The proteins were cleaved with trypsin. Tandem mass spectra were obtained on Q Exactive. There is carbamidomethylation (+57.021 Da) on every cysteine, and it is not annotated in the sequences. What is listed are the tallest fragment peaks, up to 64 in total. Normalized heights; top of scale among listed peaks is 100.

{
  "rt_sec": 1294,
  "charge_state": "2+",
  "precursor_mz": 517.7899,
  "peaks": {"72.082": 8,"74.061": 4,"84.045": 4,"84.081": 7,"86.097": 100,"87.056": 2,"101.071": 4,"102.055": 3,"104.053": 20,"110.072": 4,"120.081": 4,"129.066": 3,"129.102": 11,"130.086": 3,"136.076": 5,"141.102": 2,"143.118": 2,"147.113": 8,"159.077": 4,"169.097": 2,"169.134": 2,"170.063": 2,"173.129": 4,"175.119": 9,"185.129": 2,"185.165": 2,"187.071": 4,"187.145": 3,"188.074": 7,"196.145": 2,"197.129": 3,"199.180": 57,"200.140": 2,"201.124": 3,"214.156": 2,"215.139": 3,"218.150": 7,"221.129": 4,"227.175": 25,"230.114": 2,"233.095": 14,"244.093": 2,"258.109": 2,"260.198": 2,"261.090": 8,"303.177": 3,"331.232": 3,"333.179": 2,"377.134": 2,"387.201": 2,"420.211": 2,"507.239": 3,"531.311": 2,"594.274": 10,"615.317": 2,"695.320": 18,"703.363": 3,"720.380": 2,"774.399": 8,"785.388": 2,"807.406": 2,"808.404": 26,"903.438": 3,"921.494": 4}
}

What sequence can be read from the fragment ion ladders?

Precursor (2+) at m/z 517.7899: neutral mass 1033.565 Da.

y series from the C-terminal end, starting value H2O + H+ (19.018):
y1 147.113: +128.095 = K
y2 218.150: +71.037 = A
y3 333.179: +115.029 = D
y4 420.211: +87.032 = S
y5 507.239: +87.028 = S
y6 594.274: +87.035 = S
y7 695.320: +101.046 = T
y8 808.404: +113.084 = L/I
y9 921.494: +113.090 = L/I
End of the y ladder to MH+: 113.08 = L/I

Match = IIITSSSDAK, mass (calc.) = 1033.566 Da. The steps do not tell L from I, so the letters chosen there are not shown by the ladders.

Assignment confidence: confident
Peak identities: 147.11 y1, 218.15 y2, 333.18 y3, 420.21 y4, 507.24 y5, 594.27 y6, 695.32 y7, 808.40 y8, 921.49 y9, 227.18 b2, 129.10 y1-H2O, 130.09 y1-NH3, 200.14 y2-H2O, 201.12 y2-NH3, 199.18 a2, 159.08 internal DA-CO, 187.07 internal DA, 187.15 internal IT-CO, 197.13 internal IT-H2O, 215.14 internal IT, 74.06 imm(T), 84.08 imm(K-NH3), 86.10 imm(L/I)
Looks chimeric with: MEAGDAEALK, charge 2, m/z 517.74; its peaks: 260.20 y2, 261.09 b2, 331.23 y3, 531.31 y5, 703.36 y7, 774.40 y8, 903.44 y9